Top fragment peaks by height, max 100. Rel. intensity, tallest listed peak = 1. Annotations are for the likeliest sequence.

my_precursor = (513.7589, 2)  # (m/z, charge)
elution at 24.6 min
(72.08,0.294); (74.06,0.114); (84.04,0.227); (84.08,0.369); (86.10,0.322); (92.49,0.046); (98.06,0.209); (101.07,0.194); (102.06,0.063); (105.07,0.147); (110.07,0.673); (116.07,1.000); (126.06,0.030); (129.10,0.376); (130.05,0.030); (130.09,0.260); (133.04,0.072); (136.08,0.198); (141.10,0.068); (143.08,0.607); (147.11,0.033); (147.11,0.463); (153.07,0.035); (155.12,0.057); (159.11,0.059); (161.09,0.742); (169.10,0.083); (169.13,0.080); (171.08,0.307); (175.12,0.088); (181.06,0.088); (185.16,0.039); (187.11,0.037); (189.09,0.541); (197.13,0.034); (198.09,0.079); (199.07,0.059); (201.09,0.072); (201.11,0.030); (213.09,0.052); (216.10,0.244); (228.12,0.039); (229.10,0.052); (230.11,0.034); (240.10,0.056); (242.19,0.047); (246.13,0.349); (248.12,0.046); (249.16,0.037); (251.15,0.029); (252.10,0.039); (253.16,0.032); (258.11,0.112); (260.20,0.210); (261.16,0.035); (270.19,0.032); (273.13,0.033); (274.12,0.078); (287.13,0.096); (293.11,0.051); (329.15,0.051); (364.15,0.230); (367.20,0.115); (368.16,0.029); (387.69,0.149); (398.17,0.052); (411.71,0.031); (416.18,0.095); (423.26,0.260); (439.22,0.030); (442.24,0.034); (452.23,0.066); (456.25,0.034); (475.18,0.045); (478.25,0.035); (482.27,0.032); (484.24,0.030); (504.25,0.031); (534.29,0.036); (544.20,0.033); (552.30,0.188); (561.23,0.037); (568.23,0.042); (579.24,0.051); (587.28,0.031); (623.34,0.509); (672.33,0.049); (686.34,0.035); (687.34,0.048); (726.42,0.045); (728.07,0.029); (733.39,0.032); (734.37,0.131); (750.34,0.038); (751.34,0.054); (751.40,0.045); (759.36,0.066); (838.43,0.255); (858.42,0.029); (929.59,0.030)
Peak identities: y1 +K = 147.11, y2 +L = 260.20, y3 +Y = 423.26, y4 +E = 552.30, y5 +A = 623.34, y6 +Q = 751.40, y7 +S = 838.43, b2 +ST = 189.09, y1-H2O = 129.10, y1-NH3 = 130.09, y2-H2O = 242.19, y4-H2O = 534.29, y6-H2O = 733.39, y6-NH3 = 734.37, y6-H2O 2+ = 367.20, b2-H2O = 171.08, b3-H2O = 258.11, a2 = 161.09, a3 = 248.12, SQA internal = 287.13, QAE internal = 329.15, AEY internal = 364.15, SQAE internal = 416.18, immonium T = 74.06, immonium E-H2O = 84.04, immonium K-NH3 = 84.08, immonium L/I = 86.10, immonium Q = 101.07, immonium E = 102.06, immonium Y = 136.08
Ranked matches:
- STSQAEYLK 99%
Formula: C44H71N11O17 | Precursor error: +0.3 ppm | Matched intensity: 51% | Backbone bonds with an ion: 7 of 8 | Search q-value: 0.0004 | Order not shown by the fragments: S1-T2

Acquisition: Sample species: Sparus aurata. Sample details: material: liver; trial: overcrowding; time: 54 days. Enzyme: trypsin. Measurements were performed with Q Exactive as the instrument.